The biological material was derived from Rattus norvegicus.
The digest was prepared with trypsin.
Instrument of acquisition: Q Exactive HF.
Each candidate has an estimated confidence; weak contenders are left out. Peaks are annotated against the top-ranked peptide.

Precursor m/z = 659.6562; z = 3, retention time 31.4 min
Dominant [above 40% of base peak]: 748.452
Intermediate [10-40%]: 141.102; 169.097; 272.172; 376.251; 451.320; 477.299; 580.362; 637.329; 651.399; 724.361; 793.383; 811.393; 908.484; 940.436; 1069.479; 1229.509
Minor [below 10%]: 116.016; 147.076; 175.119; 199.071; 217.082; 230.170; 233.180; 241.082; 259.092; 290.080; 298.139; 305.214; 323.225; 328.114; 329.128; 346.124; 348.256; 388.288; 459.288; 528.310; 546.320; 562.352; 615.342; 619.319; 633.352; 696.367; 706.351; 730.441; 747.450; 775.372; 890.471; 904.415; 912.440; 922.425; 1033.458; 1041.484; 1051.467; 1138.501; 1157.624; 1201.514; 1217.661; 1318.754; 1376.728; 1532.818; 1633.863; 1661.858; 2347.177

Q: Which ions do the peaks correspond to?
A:
ion	m/z
y1	451.320
y2	580.362
y3	651.399
y4	748.452
y5	908.484
b1	376.251
b2	477.299
b3	637.329
b4	724.361
b5	811.393
b6	940.436
b7	1069.479
b8	1229.509
y2-18	562.352
y4-18	730.441
y5-18	890.471
b2-18	459.288
b3-18	619.319
b4-18	706.351
b5-18	793.383
b6-18	922.425
b7-18	1051.467
a1	348.256
a4	696.367
a6	912.440
a7	1041.484
a8	1201.514
int PA-28	141.102
int PA	169.097
int SE-18	199.071
int SE	217.082
int EE-18	241.082
int EE	259.092
int EC(+57.02)	290.080
int PAE	298.139
int SEE-18	328.114
int C(+57.02)PA	329.128
int SEE	346.124
whole tag	305.214

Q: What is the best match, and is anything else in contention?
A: (+304.21)-ATC(+57.02)SSEEC(+57.02)PAEK(+304.21) [99%]

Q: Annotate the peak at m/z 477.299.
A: m/z 477.299 = b2; the first 2 residues (AT), charge 1+.

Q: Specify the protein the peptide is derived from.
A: Low-density lipoprotein receptor-related protein 8 (Lrp8, A6JYS8), residues 117 to 128.